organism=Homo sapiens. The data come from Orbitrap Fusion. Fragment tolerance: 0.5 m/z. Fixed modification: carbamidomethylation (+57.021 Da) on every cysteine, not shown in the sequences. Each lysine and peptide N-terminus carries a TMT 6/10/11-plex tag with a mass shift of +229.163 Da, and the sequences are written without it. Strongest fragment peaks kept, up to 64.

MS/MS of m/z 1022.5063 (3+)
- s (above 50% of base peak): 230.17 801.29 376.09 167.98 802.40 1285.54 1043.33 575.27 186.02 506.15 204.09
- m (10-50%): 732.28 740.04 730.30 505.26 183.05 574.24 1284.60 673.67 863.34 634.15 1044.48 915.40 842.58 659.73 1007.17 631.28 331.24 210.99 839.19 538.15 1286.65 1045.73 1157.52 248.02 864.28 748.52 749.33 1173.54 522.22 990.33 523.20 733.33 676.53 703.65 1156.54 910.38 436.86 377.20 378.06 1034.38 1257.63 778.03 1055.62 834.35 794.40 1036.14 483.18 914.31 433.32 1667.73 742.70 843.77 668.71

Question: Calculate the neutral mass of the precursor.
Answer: 3064.497 Da; that is (m/z − 1.00728) times 3.

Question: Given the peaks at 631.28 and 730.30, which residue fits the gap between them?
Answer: The gap comes to 99.02. The residue that fits is valine (V), residue mass 99.07.

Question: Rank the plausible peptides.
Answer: TQDGVALEIQPLNS[+79.9663]QEGIDNEEK (0.99)

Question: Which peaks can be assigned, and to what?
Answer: b1 (331.24), y1 (376.09), y1 iso1 (377.20), y2 (505.26), b3 (574.24), b4 (631.28), y3 (634.15), b5 (730.30), b6 (801.29), y12-NH3++ or y12-H2O++ (834.35), y13-H3PO4++ or y12++ (842.58), y5 (863.34), b7 (914.31), p-H3PO4+++ (990.33), b8 (1043.33), b8 iso1 (1044.48), b17++ (1045.73), b9 (1156.54), b10 (1284.60), y12-NH3 (1667.73)

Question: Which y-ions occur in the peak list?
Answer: y1, y2, y3 and y5.

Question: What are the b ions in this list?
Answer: b1, b3, b4, b5, b6, b7, b8, b9, b10 and b17.

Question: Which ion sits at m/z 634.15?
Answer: m/z 634.15 is identified as y3, representing the last 3 residues (EEK), charge 1+.